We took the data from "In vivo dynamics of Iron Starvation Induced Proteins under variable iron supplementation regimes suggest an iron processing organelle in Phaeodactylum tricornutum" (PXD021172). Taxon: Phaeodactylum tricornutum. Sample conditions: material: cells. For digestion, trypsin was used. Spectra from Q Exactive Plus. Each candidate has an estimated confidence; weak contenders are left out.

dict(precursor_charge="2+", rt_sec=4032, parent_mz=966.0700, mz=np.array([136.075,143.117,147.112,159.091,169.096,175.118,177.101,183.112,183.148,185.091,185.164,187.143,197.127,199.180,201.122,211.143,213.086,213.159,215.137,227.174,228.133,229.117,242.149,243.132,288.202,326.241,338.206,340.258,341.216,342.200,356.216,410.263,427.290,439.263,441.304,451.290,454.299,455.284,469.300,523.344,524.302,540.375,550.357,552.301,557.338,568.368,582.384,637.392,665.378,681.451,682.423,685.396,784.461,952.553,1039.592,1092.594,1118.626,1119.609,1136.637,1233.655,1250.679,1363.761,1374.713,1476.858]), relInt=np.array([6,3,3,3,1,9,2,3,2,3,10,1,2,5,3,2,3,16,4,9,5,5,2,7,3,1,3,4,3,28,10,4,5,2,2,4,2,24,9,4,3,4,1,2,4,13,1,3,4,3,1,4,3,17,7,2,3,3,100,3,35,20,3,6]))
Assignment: LVELLLNPSPAVQTPALR (99%)
Elemental formula: C88H151N23O25 | Monoisotopic mass: 1930.1251 Da | Precursor mass error: +0.2 ppm | Explained intensity: 86% | Backbone bonds with an ion: 13 of 17 | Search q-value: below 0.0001 | Species: Phaeodactylum tricornutum | Precursor neutral mass: 1930.125 Da | Stretches of unproven order: L1-V2, P10-A11, T14-A16
Peak identities: 169.10 [internal-PA]; 175.12 [y1]; 185.09 [internal-PS]; 185.16 [a2]; 199.18 [internal-LL-CO]; 201.12 [internal-VE-CO]; 213.16 [b2]; 215.14 [internal-EL-CO]; 227.17 [internal-LL]; 228.13 [internal-LN]; 229.12 [internal-VE]; 243.13 [internal-EL]; 288.20 [y2]; 338.21 [internal-ELL-H2O]; 340.26 [internal-LLL]; 341.22 [internal-LLN]; 342.20 [b3]; 356.22 [internal-ELL]; 427.29 [a4]; 439.26 [y4-NH3]; 454.30 [internal-LLLN]; 455.28 [b4]; 469.30 [internal-ELLL]; 540.38 [a5]; 550.36 [b5-H2O]; 557.34 [y5]; 568.37 [b5]; 681.45 [b6]; 685.40 [y6]; 784.46 [y7]; 952.55 [y9]; 1039.59 [y10]; 1118.63 [y11-H2O]; 1119.61 [y11-NH3]; 1136.64 [y11]; 1233.66 [y12-NH3]; 1250.68 [y12]; 1363.76 [y13]; 1476.86 [y14]